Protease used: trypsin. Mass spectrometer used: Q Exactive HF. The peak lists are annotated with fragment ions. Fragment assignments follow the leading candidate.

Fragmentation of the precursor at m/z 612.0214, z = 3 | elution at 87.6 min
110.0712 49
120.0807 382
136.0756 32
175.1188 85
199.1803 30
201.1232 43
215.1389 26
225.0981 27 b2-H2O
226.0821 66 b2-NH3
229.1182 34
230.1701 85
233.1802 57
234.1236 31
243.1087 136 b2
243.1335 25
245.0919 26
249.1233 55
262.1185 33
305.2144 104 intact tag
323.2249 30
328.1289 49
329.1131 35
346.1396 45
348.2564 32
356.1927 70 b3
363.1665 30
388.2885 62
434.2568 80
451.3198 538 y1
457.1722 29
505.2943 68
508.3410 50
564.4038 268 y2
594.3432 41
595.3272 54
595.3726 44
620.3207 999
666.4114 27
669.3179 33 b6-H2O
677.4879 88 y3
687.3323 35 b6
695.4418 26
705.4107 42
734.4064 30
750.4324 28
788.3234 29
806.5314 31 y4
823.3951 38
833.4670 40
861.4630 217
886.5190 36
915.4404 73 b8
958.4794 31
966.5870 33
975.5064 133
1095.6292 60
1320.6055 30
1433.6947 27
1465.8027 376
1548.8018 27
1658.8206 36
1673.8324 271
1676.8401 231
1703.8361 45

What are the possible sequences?
NQITETLDLELIK(+304.21)
Estimated probability: 0.99

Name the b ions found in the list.
b2, b3, b6 and b8.